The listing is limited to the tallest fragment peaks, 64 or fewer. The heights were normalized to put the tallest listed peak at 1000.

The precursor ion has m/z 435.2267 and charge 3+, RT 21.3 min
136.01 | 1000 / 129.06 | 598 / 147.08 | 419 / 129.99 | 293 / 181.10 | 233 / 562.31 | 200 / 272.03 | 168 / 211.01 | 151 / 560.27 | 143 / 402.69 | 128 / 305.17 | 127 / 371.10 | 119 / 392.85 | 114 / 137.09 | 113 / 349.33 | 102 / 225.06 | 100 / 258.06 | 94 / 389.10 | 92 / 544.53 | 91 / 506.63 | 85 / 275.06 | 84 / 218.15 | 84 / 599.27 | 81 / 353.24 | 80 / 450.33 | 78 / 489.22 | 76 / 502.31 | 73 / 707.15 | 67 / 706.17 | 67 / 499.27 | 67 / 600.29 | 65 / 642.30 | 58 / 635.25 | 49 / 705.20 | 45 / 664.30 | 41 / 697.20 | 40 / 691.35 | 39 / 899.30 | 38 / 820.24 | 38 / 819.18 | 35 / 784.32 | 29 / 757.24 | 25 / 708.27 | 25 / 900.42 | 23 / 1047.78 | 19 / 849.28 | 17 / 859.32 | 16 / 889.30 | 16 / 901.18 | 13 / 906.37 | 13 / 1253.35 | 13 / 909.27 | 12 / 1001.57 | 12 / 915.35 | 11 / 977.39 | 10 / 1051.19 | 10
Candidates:
1) YQLDSHAAISAK	99%
PTMs: none | Formula: C57H90N16O19 | Monoisotopic mass: 1302.6568 Da | Error: +1.1 ppm | Bonds covered: 9 of 11 | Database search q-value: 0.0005 | Precursor neutral mass: 1302.658 Da | Order not shown by the fragments: Y1-Q2, A8-I9
Peak labels:
136.01	Imm-Y
129.06	y1-H2O
147.08	y1
272.03	y6-H2O²⁺ or y6-NH3²⁺
560.27	y6
305.17	y3
392.85	y8²⁺
349.33	y7²⁺
506.63	y10²⁺
275.06	b2-NH3
218.15	y2
450.33	y9²⁺
489.22	y5
502.31	b4-H2O
697.20	y7
899.30	y9
784.32	y8
900.42	y9 13C

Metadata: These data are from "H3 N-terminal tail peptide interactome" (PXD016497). The sample was sourced from Xenopus laevis. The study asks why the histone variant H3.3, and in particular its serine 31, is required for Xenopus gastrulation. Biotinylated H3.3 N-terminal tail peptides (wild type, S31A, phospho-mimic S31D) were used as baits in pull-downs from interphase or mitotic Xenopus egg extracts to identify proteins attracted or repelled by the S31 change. Conditions of this sample: material: egg extract; extract: biotinylated H3.3 N-terminal tail peptide pull-down, streptavidin beads. The enzyme used for digestion was trypsin. Fragmentation: HCD; instrument: Orbitrap Fusion. MS2 resolution: low (0.5 m/z tolerance).